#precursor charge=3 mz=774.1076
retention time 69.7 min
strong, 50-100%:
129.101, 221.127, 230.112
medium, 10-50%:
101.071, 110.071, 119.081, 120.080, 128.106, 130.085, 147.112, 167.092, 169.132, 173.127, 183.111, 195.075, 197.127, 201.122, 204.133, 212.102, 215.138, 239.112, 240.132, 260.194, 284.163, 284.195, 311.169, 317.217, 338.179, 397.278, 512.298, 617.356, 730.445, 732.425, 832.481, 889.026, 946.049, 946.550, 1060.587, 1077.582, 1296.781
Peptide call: VTTQNLTVH[Carbamidomethyl]AVDAEKGLLLIK
Estimated probability: 0.15
Runners-up: VTTQNLTVHAVDAEK[Carbamidomethyl]GLLLIK, 0.15
Precursor neutral mass: 2319.301 Da
Fragment assignments for the leading candidate: 101.071 [Q immonium], 110.071 [H immonium], 129.101 [y1-H2O], 130.085 [y1-NH3], 147.112 [y1], 173.127 [a2], 183.111 [b2-H2O], 201.122 [b2], 260.194 [y2], 284.163 [b3-H2O], 284.195 [GLL internal], 397.278 [GLLL internal], 732.425 [y13^2], 832.481 [y15^2], 889.026 [y16^2], 946.049 [y17^2], 946.550 [y17^2 13C], 1060.587 [y19^2]

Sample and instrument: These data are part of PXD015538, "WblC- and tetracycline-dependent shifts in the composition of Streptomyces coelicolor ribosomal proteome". The sample was obtained from Streptomyces coelicolor A3(2). YEME cultures treated with 0.25 µg/ml tetracycline for 2 h; 70S ribosomes purified by sucrose gradient, urea denatured, reduced, alkylated, trypsin digested, C18 cleaned; nanoLC C18 100 min gradient, Q Exactive HCD, label-free quantification in MaxQuant. Sample conditions: strain: A3(2); material: 70S ribosome fraction; genotype: wblC deletion mutant; treatment: tetracycline; dose: 0.25 µg/ml; time: 2 h. Digest: trypsin. Which instrument and fragmentation? Q Exactive and HCD.